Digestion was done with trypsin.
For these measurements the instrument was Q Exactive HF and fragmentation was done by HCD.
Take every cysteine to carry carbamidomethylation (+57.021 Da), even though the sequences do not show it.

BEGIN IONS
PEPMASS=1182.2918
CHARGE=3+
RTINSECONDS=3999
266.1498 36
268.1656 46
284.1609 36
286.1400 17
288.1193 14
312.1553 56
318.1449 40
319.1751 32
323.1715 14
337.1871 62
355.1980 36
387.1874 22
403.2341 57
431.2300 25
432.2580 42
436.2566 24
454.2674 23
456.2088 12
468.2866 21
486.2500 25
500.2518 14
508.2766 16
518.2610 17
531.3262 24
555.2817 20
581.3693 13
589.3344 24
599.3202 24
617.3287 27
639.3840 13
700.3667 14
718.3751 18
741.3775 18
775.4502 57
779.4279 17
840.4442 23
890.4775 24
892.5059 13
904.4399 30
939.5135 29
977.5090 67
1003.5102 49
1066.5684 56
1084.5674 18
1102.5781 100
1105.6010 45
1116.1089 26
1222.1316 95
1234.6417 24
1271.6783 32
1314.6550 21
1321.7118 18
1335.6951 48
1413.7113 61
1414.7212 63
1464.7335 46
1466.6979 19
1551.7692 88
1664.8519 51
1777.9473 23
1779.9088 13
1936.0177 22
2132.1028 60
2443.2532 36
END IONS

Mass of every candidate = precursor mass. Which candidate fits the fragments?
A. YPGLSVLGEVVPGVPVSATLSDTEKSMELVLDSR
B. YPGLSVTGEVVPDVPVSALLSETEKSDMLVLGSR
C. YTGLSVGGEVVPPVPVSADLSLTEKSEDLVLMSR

The answer is B.

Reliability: 99%
Identified fragments: y3+ at 319.1751 | y4+ at 432.2580 | y5+ at 531.3262 | y7+ at 775.4502 | y8+ at 890.4775 | y9+ at 977.5090 | y10+ at 1105.6010 | y11+ at 1234.6417 | y12+ at 1335.6951 | y13+ at 1464.7335 | y14+ at 1551.7692 | y15+ at 1664.8519 | y16+ at 1777.9473 | y18+ at 1936.0177 | y20+ at 2132.1028 | y20++ at 1066.5684 | y21++ at 1116.1089 | y23+ at 2443.2532 | y23++ at 1222.1316 | y24++ at 1271.6783 | b3+ at 318.1449 | b4+ at 431.2300 | b5+ at 518.2610 | b6+ at 617.3287 | b7+ at 718.3751 | b9+ at 904.4399 | b10+ at 1003.5102 | b11+ at 1102.5781 | b13+ at 1314.6550 | b14+ at 1413.7113 | b5-H2O+ at 500.2518 | b6-H2O+ at 599.3202 | b7-H2O+ at 700.3667 | b11-H2O+ at 1084.5674 | a4+ at 403.2341 | a6+ at 589.3344 | PVS-H2O internal at 266.1498 | PGL internal at 268.1656 | PVS internal at 284.1609 | GEV internal at 286.1400 | TGE internal at 288.1193 | VPD internal at 312.1553 | PGLS internal at 355.1980 | VTGE internal at 387.1874 | PGLSV internal at 454.2674 | PDVPV internal at 508.2766 | PVSALL internal at 581.3693 | b14+ M+1 at 1414.7212